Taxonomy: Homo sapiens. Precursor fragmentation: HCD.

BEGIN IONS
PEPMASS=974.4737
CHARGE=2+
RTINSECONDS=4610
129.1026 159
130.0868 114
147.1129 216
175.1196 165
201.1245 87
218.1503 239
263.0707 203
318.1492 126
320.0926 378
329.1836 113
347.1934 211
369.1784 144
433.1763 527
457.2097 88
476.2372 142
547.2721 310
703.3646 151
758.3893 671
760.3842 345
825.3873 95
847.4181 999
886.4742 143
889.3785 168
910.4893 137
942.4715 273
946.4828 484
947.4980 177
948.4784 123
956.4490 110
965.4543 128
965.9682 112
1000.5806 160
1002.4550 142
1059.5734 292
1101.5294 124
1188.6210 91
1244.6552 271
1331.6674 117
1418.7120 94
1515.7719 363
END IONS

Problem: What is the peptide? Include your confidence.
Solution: IGM[+15.9949]DPSSGQLVSGGVAEEAK (very high, 99%)

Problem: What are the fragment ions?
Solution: y1-H2O = 129.1026 | y1-NH3 = 130.0868 | y1 = 147.1129 | y2-NH3 = 201.1245 | y2 = 218.1503 | internal M[+15.9949]D = 263.0707 | b3 = 318.1492 | internal GM[+15.9949]D = 320.0926 | y3-H2O = 329.1836 | y3 = 347.1934 | b4-CH4SO = 369.1784 | b4 = 433.1763 | y4 = 476.2372 | y5 = 547.2721 | y7 = 703.3646 | y16^2+ = 758.3893 | y8 = 760.3842 | y9 = 847.4181 | b9 = 889.3785 | precursor-CH4SO^2+ = 942.4715 | y10 = 946.4828 | precursor-NH3^2+ = 965.9682 | b10 = 1002.4550 | y11 = 1059.5734 | b11 = 1101.5294 | y13 = 1244.6552 | y15 = 1418.7120 | y16 = 1515.7719

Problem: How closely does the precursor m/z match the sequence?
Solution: theoretical_mz=974.4700; error=+3.8 ppm.

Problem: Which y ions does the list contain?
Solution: y1, y2, y3, y4, y5, y7, y8, y9, y10, y11, y13, y15 and y16.

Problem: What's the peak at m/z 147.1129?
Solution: m/z 147.1129 is identified as y1, representing the last residue (K), charge 1+.